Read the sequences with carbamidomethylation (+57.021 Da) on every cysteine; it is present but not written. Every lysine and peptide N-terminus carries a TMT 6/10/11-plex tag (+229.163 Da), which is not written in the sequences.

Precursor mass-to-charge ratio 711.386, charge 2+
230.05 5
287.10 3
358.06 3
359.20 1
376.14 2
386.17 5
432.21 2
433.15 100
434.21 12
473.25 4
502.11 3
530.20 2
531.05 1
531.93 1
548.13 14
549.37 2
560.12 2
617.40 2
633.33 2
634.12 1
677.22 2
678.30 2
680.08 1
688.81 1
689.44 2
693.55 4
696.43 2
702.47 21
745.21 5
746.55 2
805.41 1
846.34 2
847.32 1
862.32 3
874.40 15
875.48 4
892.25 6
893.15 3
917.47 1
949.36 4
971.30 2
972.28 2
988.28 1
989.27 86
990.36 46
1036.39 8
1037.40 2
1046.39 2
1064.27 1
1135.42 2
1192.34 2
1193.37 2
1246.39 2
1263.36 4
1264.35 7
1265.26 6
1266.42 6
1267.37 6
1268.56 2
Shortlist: {"QDSGAGETAK": "firm"}
Elemental formula: C53[13C]8H102N14[15N]2O22
Monoisotopic mass: 1420.7564 Da
Share of listed intensity explained: 18%
Backbone bonds with an ion: 6 of 9
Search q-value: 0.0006
Source protein: Apolipoprotein B receptor (APOBR, Q0VD83)
Organism: Homo sapiens
Measured neutral mass: 1420.757 Da
Annotated peaks:
b1: 358.06
y1: 376.14
b2: 473.25
y3: 548.13
b3: 560.12
y4: 677.22
p-H2O^2: 702.47
b6: 745.21
y7: 862.32
b7: 874.40
b7 isotope: 875.48
y8: 949.36

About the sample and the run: The study covers Homo sapiens and Mus musculus. Sample details: material: hippocampus; tmt channels: Ubqln2 knockout and wild type littermates mixed; method: TMT10-plex SPS-MS3, Orbitrap Fusion; fraction: 10. Digestion protease: trypsin. Fragmented by CID. Expect fragment mass errors of up to 0.5 m/z.